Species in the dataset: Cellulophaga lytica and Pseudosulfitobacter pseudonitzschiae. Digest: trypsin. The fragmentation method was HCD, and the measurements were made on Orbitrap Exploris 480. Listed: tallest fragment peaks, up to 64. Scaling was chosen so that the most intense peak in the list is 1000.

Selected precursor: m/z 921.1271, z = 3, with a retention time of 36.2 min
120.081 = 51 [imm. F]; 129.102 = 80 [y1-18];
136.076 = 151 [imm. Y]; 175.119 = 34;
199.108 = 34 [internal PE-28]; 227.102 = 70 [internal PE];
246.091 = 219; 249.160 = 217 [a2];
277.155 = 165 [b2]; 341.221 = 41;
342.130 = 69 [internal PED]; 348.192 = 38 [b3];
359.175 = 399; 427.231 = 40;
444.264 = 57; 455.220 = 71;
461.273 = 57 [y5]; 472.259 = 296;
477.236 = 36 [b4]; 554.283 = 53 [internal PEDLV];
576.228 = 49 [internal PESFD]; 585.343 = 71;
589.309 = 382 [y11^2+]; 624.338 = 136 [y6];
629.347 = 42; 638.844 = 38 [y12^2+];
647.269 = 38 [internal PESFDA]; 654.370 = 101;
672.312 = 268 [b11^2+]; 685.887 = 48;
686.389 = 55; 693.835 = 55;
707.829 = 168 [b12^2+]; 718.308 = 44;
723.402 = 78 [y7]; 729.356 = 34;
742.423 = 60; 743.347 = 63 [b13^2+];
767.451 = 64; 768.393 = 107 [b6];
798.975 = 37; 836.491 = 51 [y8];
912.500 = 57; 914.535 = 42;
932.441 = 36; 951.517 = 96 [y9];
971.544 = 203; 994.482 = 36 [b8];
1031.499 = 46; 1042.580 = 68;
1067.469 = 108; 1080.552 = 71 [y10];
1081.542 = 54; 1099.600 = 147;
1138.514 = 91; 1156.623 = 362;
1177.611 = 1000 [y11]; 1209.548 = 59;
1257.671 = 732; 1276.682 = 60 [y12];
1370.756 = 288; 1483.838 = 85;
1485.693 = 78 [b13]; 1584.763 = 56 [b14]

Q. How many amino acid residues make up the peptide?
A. 25 residues long.

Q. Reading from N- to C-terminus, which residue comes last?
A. K, lysine.

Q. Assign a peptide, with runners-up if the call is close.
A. YLAEKYPESFDAAVPEDLVYSGAVK
Chance of being right: 99%